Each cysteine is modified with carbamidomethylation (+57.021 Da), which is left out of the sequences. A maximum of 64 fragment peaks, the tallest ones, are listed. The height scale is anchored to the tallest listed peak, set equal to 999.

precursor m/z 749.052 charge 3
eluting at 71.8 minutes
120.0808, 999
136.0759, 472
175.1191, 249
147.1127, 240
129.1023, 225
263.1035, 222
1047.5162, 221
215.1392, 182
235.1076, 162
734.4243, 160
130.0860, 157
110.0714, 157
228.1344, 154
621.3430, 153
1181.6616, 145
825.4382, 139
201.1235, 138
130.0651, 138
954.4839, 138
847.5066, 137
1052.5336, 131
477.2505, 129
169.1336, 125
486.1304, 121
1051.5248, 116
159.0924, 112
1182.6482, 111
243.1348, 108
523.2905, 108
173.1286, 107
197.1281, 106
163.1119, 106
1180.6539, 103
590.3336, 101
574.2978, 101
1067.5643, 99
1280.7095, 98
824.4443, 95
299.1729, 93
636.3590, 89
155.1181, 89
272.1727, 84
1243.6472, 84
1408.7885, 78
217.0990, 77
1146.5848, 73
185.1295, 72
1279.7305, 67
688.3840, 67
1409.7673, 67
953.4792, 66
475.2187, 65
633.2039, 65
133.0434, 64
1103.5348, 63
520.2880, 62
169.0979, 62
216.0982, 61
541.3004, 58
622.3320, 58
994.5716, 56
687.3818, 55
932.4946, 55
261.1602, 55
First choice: ELLNALFSNPVDDNLICAVK - fairly high, 90%
PTMs: only the fixed ones; Formula: C99H161N25O32S; Calculated mass: 2244.1460 Da; Explained intensity: 38%; Bonds covered: 9 of 19; From protein: Polyadenylate-binding protein-interacting protein 1 (PAIP1, A0A5F9CJM9); Position in protein: 337-356; Species: Oryctolagus cuniculus; Residues the ladder does not order: E1-L2, L3-A5, L6-N9, D13-L15, C17-V19
Assigned peaks: {"147.1127": "y1 +K", "477.2505": "y4 +CAV", "590.3336": "y5 +I", "932.4946": "y8 +DNL", "1047.5162": "y9 +D", "1146.5848": "y10 +V", "1243.6472": "y11 +P", "243.1348": "b2 +EL", "541.3004": "b5 +LNA", "129.1023": "y1-H2O", "130.0860": "y1-NH3", "523.2905": "b5-H2O", "1180.6539": "b11-H2O", "215.1392": "a2", "299.1729": "int LNA", "120.0808": "immonium F", "133.0434": "immonium C(cam)", "1181.6616": "b11-H2O 13C"}

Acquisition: The sample was sourced from Oryctolagus cuniculus. Sample details: material: brain-derived extracellular vesicles. Enzyme used for proteolysis: trypsin. For these measurements the instrument was Orbitrap Exploris 240.